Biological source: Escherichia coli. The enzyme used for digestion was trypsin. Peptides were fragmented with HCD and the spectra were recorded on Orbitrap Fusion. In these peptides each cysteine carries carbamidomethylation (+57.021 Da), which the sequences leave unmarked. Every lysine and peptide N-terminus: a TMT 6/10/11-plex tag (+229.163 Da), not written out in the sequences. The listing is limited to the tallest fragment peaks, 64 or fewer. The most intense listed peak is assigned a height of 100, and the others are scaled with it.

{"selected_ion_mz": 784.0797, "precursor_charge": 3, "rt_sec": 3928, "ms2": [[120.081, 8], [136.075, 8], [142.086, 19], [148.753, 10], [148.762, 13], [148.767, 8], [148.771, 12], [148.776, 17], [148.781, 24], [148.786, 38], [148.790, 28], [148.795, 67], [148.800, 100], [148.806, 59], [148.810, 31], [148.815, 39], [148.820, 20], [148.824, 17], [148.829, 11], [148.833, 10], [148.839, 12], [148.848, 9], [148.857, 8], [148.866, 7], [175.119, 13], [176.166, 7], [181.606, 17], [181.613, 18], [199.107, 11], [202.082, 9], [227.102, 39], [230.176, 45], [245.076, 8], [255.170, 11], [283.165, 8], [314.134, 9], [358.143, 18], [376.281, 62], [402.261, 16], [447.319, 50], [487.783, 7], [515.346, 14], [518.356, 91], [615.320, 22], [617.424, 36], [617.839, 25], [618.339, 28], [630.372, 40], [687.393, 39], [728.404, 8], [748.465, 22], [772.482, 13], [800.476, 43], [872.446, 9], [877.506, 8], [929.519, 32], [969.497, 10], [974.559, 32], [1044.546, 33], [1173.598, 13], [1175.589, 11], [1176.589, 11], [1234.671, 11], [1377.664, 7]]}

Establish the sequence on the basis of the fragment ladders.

Precursor (3+) at m/z 784.0797: neutral mass 2349.217 Da.

y series, read from the C-terminus, beginning at water plus a proton (19.018):
y1 376.281: +357.263 = K(+229.16)
y2 447.319: +71.038 = A
y3 518.356: +71.037 = A
y4 617.424: +99.068 = V
y5 748.465: +131.041 = M
y6 877.506: +129.041 = E
y7 974.559: +97.053 = P
Between the last y ion and the whole peptide (MH+): 1375.67 = a gap (residues unknown)

Starting from a proton (1.007), the b series reads from the N-terminus:
b2 402.261: +401.254 = a gap that could be A + T, after taking off the terminal +229.16
b3 515.346: +113.085 = L/I
b4 630.372: +115.026 = D
b5 687.393: +57.021 = G
b6 800.476: +113.083 = L/I
b7 929.519: +129.043 = E
b8 1044.546: +115.027 = maybe D
b9 1175.589: +131.043 = M

From b 1175.589, y 974.559 and the neutral mass: 201.08 = a gap that could be N + S

That gives <401.254>LDGLE<115.027>M<201.08>PEMVAAK; these steps do not settle the rest. Leu and Ile weigh the same, so both are written L.

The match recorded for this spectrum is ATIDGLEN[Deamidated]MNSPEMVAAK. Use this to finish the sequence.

Gap 401.254 -> [TMT6plex]-AT (401.248)
Gap 115.027 -> N[Deamidated] (115.027)
Gap 201.08 -> NS (201.075)
Peptide mass: 2349.196 Da (calculated).

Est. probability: 99%
Peak assignments: int. SPE (314.134), y1 (376.281), b2 (402.261), y2 (447.319), y7(2+) (487.783), b3 (515.346), y3 (518.356), y4 (617.424), b4 (630.372), b5 (687.393), y5 (748.465), a6 (772.482), b6 (800.476), y6 (877.506), b7 (929.519), y7 (974.559), b8 (1044.546), b9 (1175.589), b9 M+1 (1176.589)